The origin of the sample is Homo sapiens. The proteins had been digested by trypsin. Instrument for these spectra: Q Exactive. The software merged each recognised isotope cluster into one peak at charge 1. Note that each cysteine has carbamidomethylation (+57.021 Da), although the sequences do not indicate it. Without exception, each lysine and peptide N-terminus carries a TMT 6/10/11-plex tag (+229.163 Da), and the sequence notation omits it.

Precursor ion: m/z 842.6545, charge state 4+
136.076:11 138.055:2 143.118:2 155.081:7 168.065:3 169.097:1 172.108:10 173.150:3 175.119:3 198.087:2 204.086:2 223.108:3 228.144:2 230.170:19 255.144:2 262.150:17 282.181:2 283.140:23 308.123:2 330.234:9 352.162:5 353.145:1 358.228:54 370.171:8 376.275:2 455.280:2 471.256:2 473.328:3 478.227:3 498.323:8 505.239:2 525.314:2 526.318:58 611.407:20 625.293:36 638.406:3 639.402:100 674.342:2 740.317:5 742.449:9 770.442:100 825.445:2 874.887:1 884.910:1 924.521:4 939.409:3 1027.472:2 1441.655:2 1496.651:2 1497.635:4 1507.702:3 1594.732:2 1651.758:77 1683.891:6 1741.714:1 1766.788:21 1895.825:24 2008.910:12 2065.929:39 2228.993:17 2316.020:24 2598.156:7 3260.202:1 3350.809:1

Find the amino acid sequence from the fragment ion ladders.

Since the precursor at m/z 842.6545 has charge 4+, its neutral mass is 3366.589 Da.

The y ions, taken from the C-terminus, build up from water plus a proton (19.018):
y1 175.119: +156.101 = R
y2 262.150: +87.031 = S
y4 478.227: +216.077 = a gap that could be D + T, or E + S
y5 625.293: +147.066 = F
y6 740.317: +115.024 = D
y? 1507.702: +767.385 = residues left unassigned
y? 1594.732: +87.030 = S
y? 1651.758: +57.026 = G
y? 1766.788: +115.030 = D
y? 1895.825: +129.037 = E
y? 2008.910: +113.085 = L/I
y? 2065.929: +57.019 = G
y? 2228.993: +163.064 = Y
y? 2316.020: +87.027 = S
y? 2598.156: +282.136 = residues left unassigned
Between the last y ion and the whole peptide (MH+): 769.44 = residues left unassigned

The b ladder begins at 1.007 (a proton) and is read from the N-terminus:
b1 358.228: +357.221 = Q with the terminal +229.16
b2 455.280: +97.052 = P
b3 526.318: +71.038 = A
b4 639.402: +113.084 = L/I
b5 770.442: +131.040 = M
b7 924.521: +154.079 = a gap that could be G + P

From b 924.521, y 2316.020 and the neutral mass: 128.06 = Q

From these steps alone: QPALM[154.079]QSYGLEDGS[767.385]DF[216.077]SR. Any L could be I.

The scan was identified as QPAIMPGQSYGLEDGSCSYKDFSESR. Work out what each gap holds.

PG accounts for the 154.079 gap (calc. 154.074).
C[Carbamidomethyl]SYK[TMT6plex] accounts for the 767.385 gap (calc. 767.384).
SE accounts for the 216.077 gap (calc. 216.075).
Total: 3366.590 Da calculated, 3366.589 Da from the precursor.

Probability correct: 0.99
What each peak is: 175.119 = y1, 262.150 = y2, 478.227 = y4, 625.293 = y5, 740.317 = y6, 674.342 = y9 2+, 1507.702 = y10, 1594.732 = y11, 1651.758 = y12, 1766.788 = y13, 1895.825 = y14, 2008.910 = y15, 2065.929 = y16, 2228.993 = y17, 2316.020 = y18, 2598.156 = y21, 358.228 = b1, 455.280 = b2, 526.318 = b3, 639.402 = b4, 770.442 = b5, 924.521 = b7, 874.887 = y13-H2O 2+, 939.409 = y14-H2O 2+, 330.234 = a1, 498.323 = a3, 611.407 = a4, 742.449 = a5, 155.081 = PG internal, 169.097 = PA internal, 282.181 = PAI internal, 283.140 = PGQ internal, 308.123 = SYG internal, 370.171 = PGQS internal, 136.076 = Y immonium, 230.170 = cleaved tag